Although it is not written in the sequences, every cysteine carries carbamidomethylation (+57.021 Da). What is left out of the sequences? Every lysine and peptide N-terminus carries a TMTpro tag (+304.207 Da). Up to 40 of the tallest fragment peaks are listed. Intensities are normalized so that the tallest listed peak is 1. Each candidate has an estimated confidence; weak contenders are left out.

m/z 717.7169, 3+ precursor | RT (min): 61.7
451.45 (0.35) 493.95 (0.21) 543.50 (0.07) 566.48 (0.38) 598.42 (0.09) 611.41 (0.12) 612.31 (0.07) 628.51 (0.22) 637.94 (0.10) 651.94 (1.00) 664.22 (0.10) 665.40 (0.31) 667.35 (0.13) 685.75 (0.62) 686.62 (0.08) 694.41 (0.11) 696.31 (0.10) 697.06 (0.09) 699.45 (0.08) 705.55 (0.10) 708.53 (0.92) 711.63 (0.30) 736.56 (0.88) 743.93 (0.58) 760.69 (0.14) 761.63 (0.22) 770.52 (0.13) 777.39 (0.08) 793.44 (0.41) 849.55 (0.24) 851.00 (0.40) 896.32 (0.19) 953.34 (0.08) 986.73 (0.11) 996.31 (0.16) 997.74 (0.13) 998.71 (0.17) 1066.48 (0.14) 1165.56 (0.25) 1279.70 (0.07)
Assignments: {"451.45": "y1 +K", "566.48": "y2 +D", "665.40": "y3 +V", "736.56": "y4 +A", "849.55": "y5 +I", "986.73": "y6 +H", "493.95": "y6^2+", "543.50": "y7^2+ +V", "628.51": "y9^2+ +GI", "685.75": "y10^2+ +D", "667.35": "b3 +CSD", "896.32": "b5 +ND", "953.34": "b6 +G", "1066.48": "b7 +I", "1165.56": "b8 +V", "651.94": "b9^2+ +H", "708.53": "b10^2+ +I", "743.93": "b11^2+ +A", "793.44": "b12^2+ +V", "851.00": "b13^2+ +D", "699.45": "b10-H2O^2+", "711.63": "precursor-H2O^3+"}
Plausible peptides:
* CSDNDGIVHIAVDK [99%]
Modified residues: only the fixed ones
Elemental formula: C79[13C]14H153N21[15N]4O30S
Mass error: +0.1 ppm
Explained intensity: 79%
Bonds covered: 11 of 13
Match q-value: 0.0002

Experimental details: This sample is of Homo sapiens origin. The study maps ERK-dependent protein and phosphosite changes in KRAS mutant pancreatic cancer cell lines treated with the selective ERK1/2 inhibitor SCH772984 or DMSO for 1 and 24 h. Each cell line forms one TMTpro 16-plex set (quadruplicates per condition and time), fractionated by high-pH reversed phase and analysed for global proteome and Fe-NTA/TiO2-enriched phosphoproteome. Conditions of this sample: material: cultured cells; health: pancreatic ductal adenocarcinoma (KRAS mutant); extract: total peptides (global proteome); multiplexed conditions: SCH772984 1 uM vs vehicle (DMSO), 1 h and 24 h; fraction: 16. Cleavage enzyme: trypsin. Instrument: Orbitrap Fusion Lumos, CID. MS2 resolution: low (0.5 m/z tolerance).